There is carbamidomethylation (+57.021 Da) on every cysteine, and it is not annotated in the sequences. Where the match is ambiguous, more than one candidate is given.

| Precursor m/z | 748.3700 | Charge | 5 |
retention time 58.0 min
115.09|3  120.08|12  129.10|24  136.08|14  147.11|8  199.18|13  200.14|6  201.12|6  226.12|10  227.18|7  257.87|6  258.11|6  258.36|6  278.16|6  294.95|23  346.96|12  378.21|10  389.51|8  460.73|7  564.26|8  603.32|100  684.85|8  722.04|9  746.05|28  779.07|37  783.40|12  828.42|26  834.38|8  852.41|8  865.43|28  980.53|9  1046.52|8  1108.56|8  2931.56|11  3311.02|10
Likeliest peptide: AKGPSENVSQEQFTASMSHLLKGN(+0.98)SEEKSLMIMK 0.25; alternatively AKGPSENVSQEQ(+0.98)FTASMSHLLKGNSEEKSLMIMK 0.20; alternatively AKGPSENVSQ(+0.98)EQFTASMSHLLKGNSEEKSLMIMK 0.10; alternatively AKGPSENVSQEQFTASMSHLLKGNSEEKSLMIMK at M+1 0.05; alternatively none of these 0.40
Precursor neutral mass: 3736.814 Da
Ions assigned (first sequence): y1+ = 147.11, y2+ = 278.16, y9+ = 1108.56, y19+++ = 722.04, y22+++ = 828.42, b2+ = 200.14, b8+ = 783.40, b11++ = 564.26, y1-H2O+ = 129.10, b3-H2O++ = 120.08, b9-H2O+ = 852.41

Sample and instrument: Sample organism: Homo sapiens. Protease: trypsin. The peptide ions were fragmented by HCD.